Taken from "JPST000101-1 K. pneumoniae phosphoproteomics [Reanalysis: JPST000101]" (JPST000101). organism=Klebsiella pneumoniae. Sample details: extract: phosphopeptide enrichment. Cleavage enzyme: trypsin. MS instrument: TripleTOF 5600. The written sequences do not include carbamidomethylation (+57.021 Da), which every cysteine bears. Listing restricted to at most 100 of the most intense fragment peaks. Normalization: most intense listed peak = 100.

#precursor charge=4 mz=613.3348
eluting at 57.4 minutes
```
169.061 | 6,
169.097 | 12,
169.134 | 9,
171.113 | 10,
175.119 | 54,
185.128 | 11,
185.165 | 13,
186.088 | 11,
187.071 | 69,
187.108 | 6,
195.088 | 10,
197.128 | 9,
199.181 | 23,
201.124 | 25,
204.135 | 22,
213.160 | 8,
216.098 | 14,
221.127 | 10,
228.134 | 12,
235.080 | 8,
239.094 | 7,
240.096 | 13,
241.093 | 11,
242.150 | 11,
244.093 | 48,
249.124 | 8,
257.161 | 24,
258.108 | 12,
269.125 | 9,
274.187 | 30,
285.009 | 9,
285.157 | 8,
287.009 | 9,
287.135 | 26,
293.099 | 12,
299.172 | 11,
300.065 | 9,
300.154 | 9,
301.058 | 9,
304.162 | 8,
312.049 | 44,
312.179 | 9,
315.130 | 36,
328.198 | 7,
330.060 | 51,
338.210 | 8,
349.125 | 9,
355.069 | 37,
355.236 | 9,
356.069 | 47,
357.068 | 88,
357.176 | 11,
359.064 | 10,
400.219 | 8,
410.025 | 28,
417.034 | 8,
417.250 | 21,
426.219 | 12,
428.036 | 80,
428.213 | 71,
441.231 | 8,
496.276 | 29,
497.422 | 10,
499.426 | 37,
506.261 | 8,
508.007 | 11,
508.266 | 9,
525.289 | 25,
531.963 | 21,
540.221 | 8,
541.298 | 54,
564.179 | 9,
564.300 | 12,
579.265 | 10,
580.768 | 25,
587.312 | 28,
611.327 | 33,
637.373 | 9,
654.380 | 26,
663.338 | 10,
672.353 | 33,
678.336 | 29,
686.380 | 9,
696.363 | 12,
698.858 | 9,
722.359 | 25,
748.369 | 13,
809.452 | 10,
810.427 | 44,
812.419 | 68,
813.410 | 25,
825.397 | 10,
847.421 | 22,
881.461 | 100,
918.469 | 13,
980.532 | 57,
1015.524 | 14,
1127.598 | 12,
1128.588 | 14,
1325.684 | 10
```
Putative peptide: IADQLIVGGGIANTFVAAQGHNVGK 0.99
Modified residues: none
Chemical formula: C108H176N32O33
Share of listed intensity explained: 35%
Bond coverage: 12 of 24
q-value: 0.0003
Precursor neutral mass: 2449.310 Da
Order not shown by the fragments: I1-A2, V7-T14, A18-Q19, G20-H21, N22-V23, G24-K25
What each peak is:
  185.128 b2
  187.108 y2-NH3
  204.135 y2
  228.134 internal GGI
  242.150 internal GIA
  269.125 internal ANT-H2O
  285.157 internal GGGI
  287.135 internal ANT
  299.172 internal IAN
  300.154 b3
  315.130 internal ADQ
  355.236 internal QLI
  357.176 internal DQL
  400.219 y4-NH3
  417.250 y4
  428.213 b4
  441.231 y9²⁺
  541.298 b5
  564.300 y11²⁺
  611.327 y6
  654.380 b6
  663.338 y13-NH3²⁺
  698.858 y14-NH3²⁺
  722.359 y7-NH3
  810.427 y8
  812.419 y17-NH3²⁺
  881.461 y9
  980.532 y10
  1127.598 y11
  1325.684 y13-NH3